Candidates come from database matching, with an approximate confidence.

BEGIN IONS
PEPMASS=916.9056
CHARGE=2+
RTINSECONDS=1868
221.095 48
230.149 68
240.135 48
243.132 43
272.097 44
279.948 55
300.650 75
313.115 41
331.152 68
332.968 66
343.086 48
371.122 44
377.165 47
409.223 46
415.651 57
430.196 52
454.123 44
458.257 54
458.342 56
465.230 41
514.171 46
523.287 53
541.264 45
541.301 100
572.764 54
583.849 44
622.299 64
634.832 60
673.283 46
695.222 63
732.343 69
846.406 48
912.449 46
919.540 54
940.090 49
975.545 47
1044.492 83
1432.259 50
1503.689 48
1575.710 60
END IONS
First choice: MQAESQNPTNAELEDR [weak]
Assigned peaks:
m/z 732.343: y6
m/z 846.406: y7
m/z 1044.492: y9

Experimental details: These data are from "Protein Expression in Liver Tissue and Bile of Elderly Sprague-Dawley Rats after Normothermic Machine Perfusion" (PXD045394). The sample was sourced from Rattus norvegicus. Experimental condition: strain: Sprague-Dawley; material: liver tissue. Digestion of the proteins employed trypsin. These spectra were measured on impact II.